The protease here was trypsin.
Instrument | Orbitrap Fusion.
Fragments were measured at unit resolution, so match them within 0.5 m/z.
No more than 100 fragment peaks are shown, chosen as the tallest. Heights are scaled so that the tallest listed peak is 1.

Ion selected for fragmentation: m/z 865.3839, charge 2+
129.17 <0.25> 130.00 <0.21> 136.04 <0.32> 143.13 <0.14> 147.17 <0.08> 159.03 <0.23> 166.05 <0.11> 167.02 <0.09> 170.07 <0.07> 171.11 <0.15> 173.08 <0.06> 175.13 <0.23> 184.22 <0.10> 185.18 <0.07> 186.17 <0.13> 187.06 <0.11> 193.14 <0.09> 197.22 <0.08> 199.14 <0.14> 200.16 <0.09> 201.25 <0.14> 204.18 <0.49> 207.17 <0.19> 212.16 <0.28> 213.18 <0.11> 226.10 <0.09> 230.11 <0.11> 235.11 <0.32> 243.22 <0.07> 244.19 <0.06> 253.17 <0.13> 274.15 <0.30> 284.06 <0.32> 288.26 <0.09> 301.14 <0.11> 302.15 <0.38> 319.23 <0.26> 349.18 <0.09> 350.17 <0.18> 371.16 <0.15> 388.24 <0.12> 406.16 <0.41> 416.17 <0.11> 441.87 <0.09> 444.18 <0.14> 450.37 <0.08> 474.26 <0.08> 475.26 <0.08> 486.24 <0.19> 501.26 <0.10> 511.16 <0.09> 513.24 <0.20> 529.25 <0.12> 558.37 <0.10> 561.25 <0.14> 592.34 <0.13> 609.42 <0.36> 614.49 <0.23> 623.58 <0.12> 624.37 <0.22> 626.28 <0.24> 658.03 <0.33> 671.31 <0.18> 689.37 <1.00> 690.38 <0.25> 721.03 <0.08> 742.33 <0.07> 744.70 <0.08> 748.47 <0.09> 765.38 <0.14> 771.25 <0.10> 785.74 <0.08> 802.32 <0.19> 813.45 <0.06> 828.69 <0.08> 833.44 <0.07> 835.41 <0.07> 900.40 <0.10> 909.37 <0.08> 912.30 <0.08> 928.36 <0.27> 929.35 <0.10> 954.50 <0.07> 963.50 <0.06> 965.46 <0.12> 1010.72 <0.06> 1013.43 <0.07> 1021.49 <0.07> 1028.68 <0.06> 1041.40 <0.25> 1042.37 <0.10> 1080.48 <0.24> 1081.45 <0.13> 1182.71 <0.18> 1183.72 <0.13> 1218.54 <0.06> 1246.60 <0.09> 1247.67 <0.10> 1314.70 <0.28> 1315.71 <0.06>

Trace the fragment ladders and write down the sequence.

Converting the precursor at m/z 865.3839 (2+) to neutral mass gives 1728.753 Da.

y ladder as read from the C-terminus, with water plus a proton (19.018) as the base:
y1 147.17: +128.15 = K/Q
y2 204.18: +57.01 = G
y3 319.23: +115.05 = D
y4 406.16: +86.93 = S
y5 592.34: +186.18 = W
y6 689.37: +97.03 = P
y7 802.32: +112.95 = L/I
y8 965.46: +163.14 = Y
y9 1080.48: +115.02 = D
y11 1314.70: +234.22 = a gap that fits A + Y, or F + S, or H + P, or M(+15.99) + S (order open)
MH+ minus the last y ion: 415.06 = an unassigned stretch

b ladder, read from the N-terminal end, beginning with a proton (1.007):
b2 302.15: +301.14 = a gap that fits D + W (order open)
b3 416.17: +114.02 = N
b4 513.24: +97.07 = P
b6 765.38: +252.14 = a gap that fits D + H (order open)
b7 928.36: +162.98 = Y
b8 1041.40: +113.04 = L/I

From b 513.24, y 1080.48 and the neutral mass: 137.05 = H

Sequence with mass gaps: [301.14]NPHDYLPWSDG(K/Q). Each L may be isoleucine.

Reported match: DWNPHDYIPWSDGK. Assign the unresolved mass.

- DW: calculated 301.106, observed 301.14
Whole peptide: calculated 1728.753 Da, measured 1728.753.

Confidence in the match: confident, 99%
Annotated peaks: y(1)-H2O (129.17); Imm-Y (136.04); y(1) (147.17); Imm-W (159.03); y(2)-H2O (186.17); y(2) (204.18); a(2) (274.15); b(2)-H2O (284.06); y(3)-H2O (301.14); b(2) (302.15); y(3) (319.23); a(3) or y(4)-H2O (388.24); y(4) (406.16); b(3) (416.17); y(8)-H2O(2+) (474.26); b(4) (513.24); y(5) (592.34); y(10)(2+) (609.42); y(11)(2+) (658.03); y(6)-H2O (671.31); y(6) (689.37); y(6) isotope (690.38); b(6) (765.38); y(7) (802.32); a(7) (900.40); b(7) (928.36); b(7) isotope (929.35); y(8) (965.46); a(8) (1013.43); b(8) (1041.40); b(8) isotope (1042.37); y(9) (1080.48); y(9) isotope (1081.45); y(11) (1314.70); y(11) isotope (1315.71)